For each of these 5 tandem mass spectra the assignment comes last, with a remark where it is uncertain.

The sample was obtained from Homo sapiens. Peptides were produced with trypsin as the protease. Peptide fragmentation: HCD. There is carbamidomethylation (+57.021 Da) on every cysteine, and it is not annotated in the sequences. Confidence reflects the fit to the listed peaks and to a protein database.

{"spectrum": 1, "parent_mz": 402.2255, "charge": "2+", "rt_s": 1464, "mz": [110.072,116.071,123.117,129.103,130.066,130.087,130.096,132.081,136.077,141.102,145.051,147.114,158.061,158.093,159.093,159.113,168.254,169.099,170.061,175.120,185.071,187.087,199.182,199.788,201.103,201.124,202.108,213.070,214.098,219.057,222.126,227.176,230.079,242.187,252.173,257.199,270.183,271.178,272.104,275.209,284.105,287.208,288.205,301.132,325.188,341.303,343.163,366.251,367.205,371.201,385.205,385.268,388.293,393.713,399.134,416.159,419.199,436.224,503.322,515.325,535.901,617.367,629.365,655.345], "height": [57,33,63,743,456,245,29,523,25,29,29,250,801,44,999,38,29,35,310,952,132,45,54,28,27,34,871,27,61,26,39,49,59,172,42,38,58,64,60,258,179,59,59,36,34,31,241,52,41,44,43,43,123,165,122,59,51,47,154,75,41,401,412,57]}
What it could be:
1) WNN[Deamidated]IKK	firm
Labelled peaks:
ion	m/z
y1-H2O	129.103
y1-NH3	130.087
y1	147.114
W immonium	159.093
y2-H2O	257.199
y2	275.209
b2-NH3	284.105
b2	301.132
int NN[Deamidated]I	343.163
y3	388.293
precursor-NH3^2+	393.713
b3-NH3	399.134
b3	416.159
y4	503.322
y5	617.367

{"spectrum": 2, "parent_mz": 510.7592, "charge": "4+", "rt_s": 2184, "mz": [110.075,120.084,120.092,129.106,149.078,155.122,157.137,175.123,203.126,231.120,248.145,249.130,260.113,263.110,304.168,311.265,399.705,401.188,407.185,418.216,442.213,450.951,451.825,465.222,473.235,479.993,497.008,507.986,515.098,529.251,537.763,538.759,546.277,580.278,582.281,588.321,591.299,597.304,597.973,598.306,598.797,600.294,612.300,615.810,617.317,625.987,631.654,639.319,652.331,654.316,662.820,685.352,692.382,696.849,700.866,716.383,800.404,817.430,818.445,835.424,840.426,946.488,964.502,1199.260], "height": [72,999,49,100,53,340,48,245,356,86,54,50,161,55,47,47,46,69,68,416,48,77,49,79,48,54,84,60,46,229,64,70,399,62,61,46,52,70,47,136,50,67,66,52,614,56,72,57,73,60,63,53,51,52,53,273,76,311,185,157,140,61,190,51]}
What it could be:
1) KGMAGDWKTTFTVAQNER	tentative
Labelled peaks:
ion	m/z
b12^3+	442.213
b10^2+	538.759
b11^2+	612.300
y11-NH3^2+	639.319
b12-NH3^2+	654.316
b12^2+	662.820
y7-NH3	800.404
y7	817.430
y8-H2O	946.488
y8	964.502

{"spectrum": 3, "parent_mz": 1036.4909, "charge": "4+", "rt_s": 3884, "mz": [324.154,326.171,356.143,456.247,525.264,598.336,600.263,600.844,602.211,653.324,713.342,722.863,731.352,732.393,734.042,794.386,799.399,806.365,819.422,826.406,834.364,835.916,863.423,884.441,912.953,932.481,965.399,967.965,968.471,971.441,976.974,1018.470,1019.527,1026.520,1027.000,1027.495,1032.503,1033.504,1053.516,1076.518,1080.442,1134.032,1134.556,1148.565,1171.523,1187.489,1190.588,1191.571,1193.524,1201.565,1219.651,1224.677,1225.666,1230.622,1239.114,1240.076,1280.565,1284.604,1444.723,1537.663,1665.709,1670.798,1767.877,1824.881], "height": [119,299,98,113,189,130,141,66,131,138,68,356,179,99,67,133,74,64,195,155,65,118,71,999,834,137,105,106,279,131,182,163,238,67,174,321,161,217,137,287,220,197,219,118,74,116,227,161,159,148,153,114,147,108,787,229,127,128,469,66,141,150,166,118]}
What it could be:
1) MLFSPEEMDLSQEQPLDAQQGPPEPAQESLSGSESKPK as its M+1 isotope	good
Taxon: Homo sapiens
Labelled peaks:
ion	m/z
int PPE	324.154
int PLD	326.171
int PEE	356.143
y15^3+	525.264
int PEEMD	602.211
int PLDAQQ	653.324
y14^2+	722.863
y7	732.393
y8	819.422
y24^3+	826.406
b7	834.364
y16^2+	835.916
y17^2+	884.441
y18^2+	912.953
b8	965.399
y19-H2O^2+	967.965
y19-NH3^2+	968.471
y19^2+	976.974
y10	1019.527
y20-NH3^2+	1032.503
y21^2+	1076.518
b9	1080.442
y22^2+	1134.032
y11	1148.565
y23^2+	1190.588
b10	1193.524
y24-NH3^2+	1230.622
y24^2+	1239.114
b11	1280.565
y14	1444.723
b13	1537.663
b14	1665.709
y16	1670.798
y17	1767.877
y18	1824.881

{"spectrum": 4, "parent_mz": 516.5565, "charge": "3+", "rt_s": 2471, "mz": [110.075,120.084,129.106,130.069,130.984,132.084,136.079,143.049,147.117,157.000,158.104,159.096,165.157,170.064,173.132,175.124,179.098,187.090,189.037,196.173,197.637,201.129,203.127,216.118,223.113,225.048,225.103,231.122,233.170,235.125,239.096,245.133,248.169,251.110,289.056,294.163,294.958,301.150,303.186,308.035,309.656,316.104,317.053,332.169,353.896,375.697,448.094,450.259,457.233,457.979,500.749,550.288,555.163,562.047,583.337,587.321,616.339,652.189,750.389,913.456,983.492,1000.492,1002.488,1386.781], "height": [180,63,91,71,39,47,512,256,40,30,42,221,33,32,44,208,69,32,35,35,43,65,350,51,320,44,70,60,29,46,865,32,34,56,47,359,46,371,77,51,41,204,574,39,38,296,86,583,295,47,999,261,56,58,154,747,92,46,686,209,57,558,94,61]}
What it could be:
1) [Acetyl]-DCMVSYYHFQR	tentative
Labelled peaks: no ion series assigned

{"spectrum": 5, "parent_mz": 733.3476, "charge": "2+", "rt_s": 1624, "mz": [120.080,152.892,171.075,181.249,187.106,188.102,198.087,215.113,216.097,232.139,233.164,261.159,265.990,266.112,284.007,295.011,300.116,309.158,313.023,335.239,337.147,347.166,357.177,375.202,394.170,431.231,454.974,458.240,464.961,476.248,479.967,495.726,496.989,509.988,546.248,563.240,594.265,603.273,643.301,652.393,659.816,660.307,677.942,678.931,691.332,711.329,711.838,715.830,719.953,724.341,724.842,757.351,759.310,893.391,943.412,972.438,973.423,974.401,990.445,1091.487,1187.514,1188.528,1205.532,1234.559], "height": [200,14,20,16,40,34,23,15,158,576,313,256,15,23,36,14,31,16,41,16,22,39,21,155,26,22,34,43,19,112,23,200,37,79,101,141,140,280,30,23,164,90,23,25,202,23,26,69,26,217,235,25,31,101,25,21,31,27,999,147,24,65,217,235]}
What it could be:
1) FLNTPSDKSEDGR	firm
Taxon: Homo sapiens
Labelled peaks:
ion	m/z
F immonium	120.080
int NT-CO	188.102
int NT-H2O	198.087
y2-NH3	215.113
int NT	216.097
y2	232.139
a2	233.164
b2	261.159
int PSD	300.116
y3	347.166
b3	375.202
b4-H2O	458.240
b4	476.248
y9^2+	495.726
y10^2+	546.248
y5	563.240
y11-H2O^2+	594.265
y11^2+	603.273
b6-NH3	643.301
y12^2+	659.816
y6	691.332
precursor-H2O^2+	724.341
precursor-NH3^2+	724.842
b7-H2O	757.351
y8	893.391
y9-H2O	972.438
y9-NH3	973.423
y9	990.445
y10	1091.487
y11-H2O	1187.514
y11	1205.532
b11	1234.559